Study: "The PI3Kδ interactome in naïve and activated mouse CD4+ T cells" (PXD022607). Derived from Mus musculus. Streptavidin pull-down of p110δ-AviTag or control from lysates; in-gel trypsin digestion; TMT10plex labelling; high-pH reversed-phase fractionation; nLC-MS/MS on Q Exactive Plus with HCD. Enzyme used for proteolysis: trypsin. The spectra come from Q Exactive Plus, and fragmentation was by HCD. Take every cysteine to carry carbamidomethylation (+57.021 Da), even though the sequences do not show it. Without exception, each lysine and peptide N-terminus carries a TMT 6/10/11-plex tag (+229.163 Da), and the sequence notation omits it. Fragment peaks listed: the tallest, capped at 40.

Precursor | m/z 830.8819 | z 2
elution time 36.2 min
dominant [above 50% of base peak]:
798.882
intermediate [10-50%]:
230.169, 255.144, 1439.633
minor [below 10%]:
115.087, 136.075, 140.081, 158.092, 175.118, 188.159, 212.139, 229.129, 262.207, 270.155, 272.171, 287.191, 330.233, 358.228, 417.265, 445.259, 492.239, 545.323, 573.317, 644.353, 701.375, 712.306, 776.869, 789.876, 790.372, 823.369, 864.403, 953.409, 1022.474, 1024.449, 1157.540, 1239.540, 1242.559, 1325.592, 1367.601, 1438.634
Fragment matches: 175.118 y1, 272.171 y2, 287.191 b1, 358.228 b2, 445.259 b3, 573.317 b4, 644.353 b5, 701.375 b6, 864.403 b7, 1022.474 b9, 1242.559 b11, 158.092 y1-NH3, 255.144 y2-NH3, 953.409 y9-CH4SO, 1024.449 y10-CH4SO, 1239.540 y12-CH4SO, 1325.592 b12-CH4SO, 330.233 a2, 417.265 a3, 545.323 a4, 798.882 parent-CH4SO^2, 136.075 Y immonium, 230.169 cleaved tag
Sequence: GASQAGM(diox)TGYGM(ox)PR [probable]
Calculated monoisotopic mass: 1659.7548 Da
Explained intensity: 78%